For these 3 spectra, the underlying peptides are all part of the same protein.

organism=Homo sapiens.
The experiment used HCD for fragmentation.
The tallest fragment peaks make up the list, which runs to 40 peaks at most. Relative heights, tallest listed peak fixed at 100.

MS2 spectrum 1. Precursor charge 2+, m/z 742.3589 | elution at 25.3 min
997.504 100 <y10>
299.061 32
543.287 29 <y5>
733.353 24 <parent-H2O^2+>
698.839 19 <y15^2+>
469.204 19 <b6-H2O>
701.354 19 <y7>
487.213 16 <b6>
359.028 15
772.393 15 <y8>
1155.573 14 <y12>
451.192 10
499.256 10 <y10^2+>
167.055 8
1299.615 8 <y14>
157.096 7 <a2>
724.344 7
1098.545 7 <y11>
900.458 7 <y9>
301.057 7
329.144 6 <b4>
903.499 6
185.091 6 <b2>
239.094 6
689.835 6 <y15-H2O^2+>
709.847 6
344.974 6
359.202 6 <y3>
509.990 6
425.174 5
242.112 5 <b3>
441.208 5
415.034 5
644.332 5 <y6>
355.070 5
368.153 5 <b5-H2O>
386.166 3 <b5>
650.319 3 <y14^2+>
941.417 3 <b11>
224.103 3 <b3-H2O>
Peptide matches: {"SPGSGTPQAGTPSPSR": 0.99}

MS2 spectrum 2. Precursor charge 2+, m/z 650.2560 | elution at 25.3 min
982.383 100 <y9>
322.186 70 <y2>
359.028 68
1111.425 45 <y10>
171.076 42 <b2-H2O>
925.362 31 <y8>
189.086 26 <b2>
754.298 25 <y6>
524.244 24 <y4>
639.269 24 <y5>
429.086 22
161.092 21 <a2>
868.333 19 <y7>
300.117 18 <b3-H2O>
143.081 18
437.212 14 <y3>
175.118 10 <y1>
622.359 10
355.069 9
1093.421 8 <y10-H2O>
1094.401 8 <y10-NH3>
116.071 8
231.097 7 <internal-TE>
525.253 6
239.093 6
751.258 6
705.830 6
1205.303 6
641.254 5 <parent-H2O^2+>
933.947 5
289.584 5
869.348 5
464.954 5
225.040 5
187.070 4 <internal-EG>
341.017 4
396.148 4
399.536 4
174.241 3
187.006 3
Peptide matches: {"STEGGNDDSDFR": 0.99}

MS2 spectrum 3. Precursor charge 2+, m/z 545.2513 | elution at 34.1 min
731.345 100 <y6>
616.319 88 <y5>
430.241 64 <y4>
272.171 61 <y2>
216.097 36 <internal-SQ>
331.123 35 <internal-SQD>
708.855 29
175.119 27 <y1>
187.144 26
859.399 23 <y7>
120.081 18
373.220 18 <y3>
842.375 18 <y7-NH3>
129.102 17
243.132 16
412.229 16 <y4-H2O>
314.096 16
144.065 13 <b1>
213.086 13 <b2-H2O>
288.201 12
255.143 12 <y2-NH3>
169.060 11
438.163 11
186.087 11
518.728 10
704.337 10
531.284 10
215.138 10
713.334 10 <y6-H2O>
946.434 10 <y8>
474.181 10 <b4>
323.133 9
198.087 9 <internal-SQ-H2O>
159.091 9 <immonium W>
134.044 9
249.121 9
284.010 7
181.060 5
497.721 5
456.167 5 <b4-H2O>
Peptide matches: {"(ac)-TSQDWGTPR": 0.99}

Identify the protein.
Reticulon-2 (RTN2, O75298).

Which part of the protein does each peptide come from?
STEGGNDDSDFR (24-35), TSQDWGTPR (52-60), SPGSGTPQAGTPSPSR (208-223).

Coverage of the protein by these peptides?
37 of its 545 residues (7%).